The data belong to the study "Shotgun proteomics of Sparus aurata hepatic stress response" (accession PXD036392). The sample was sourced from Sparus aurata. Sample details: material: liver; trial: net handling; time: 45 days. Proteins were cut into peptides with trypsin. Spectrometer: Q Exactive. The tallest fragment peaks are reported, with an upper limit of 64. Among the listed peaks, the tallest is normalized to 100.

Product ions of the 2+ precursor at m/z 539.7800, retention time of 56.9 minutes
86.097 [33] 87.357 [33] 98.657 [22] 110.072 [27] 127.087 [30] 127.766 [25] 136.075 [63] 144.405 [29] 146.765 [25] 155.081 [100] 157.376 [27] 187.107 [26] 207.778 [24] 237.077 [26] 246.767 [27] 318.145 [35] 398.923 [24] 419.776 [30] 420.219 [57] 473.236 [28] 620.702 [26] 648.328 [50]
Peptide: PGYLLDTSGR (confidence 0.80)
Peak identities: 86.097 (immonium L/I), 127.087 (a2), 136.075 (immonium Y), 155.081 (b2), 318.145 (b3), 420.219 (y4), 648.328 (y6)